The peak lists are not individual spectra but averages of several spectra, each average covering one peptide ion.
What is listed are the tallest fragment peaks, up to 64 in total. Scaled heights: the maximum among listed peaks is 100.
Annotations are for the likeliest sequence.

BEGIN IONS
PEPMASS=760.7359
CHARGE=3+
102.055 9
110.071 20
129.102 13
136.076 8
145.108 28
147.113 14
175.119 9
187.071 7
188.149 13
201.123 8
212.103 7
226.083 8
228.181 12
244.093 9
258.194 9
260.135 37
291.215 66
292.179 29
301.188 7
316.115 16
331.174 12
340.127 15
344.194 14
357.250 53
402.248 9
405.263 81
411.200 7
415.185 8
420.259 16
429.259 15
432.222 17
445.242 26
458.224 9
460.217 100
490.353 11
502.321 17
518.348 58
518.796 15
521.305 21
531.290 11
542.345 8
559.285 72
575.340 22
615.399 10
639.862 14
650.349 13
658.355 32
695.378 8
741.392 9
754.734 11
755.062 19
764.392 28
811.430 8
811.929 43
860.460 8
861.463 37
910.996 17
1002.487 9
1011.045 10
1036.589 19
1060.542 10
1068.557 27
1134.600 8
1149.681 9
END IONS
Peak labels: {"102.055": "imm. E", "145.108": "whole tag", "201.123": "int. VT", "226.083": "int. NE-H2O", "244.093": "int. NE", "260.135": "b1", "291.215": "y1", "331.174": "b2", "402.248": "y2-H2O", "420.259": "y2", "432.222": "a3", "460.217": "b3", "518.796": "y6^2", "521.305": "y3", "531.290": "a4", "559.285": "b4", "575.340": "y7^2", "639.862": "y8^2", "650.349": "y4", "658.355": "b5", "695.378": "y9-H2O^2", "741.392": "b6-H2O", "754.734": "prec-H2O^3", "755.062": "prec-NH3^3", "764.392": "y5", "811.929": "y11^2", "861.463": "y12^2", "910.996": "y13^2", "1002.487": "b8", "1011.045": "y15^2", "1036.589": "y6", "1149.681": "y7"}
Candidates, best first:
#1 (+144.10)-DAEVVTNEEIK(+144.10)NETEK(+144.10)	99%
Mods: an iTRAQ 4-plex tag on the N-terminus, an iTRAQ 4-plex tag on K11 and an iTRAQ 4-plex tag on K16
Theoretical neutral mass: 2279.1858 Da
Bonds covered: 13 of 15
Stretches of unproven order: T6-E8

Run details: Source organism: Plasmodium falciparum. The technique used to fragment the peptides was HCD.